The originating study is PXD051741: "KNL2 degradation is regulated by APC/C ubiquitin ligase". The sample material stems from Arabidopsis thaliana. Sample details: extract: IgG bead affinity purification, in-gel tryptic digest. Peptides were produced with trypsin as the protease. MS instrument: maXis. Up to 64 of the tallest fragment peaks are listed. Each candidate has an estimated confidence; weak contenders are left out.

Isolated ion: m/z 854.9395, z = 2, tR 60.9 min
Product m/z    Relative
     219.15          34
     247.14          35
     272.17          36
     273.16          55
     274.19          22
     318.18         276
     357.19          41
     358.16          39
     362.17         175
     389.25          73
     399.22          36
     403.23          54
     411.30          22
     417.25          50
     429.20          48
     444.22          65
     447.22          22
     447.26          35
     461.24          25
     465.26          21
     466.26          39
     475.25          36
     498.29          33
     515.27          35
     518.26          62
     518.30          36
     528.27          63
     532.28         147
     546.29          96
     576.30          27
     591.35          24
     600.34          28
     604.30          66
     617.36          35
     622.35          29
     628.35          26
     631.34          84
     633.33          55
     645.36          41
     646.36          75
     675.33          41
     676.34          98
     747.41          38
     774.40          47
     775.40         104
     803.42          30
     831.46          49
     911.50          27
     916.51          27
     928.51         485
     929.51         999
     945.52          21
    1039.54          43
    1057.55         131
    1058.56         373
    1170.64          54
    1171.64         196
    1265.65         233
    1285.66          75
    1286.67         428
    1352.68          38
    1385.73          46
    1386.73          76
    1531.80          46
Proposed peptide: VAWSPDGNFIGVAFTK
Probability correct: 0.90
Modified residues: none
Bond coverage: 4 of 15
Precursor neutral mass: 1707.864 Da
Order not shown by the fragments: V1-W3, P5-I10, G11-V12, A13-K16
Peak labels:
| m/z | ion |
|---|---|
| 466.26 | y4 |
| 622.35 | y6 |
| 1265.65 | y12 |
| 633.33 | y12^2+ |
| 1352.68 | y13 |
| 357.19 | b3 |
| 444.22 | b4 |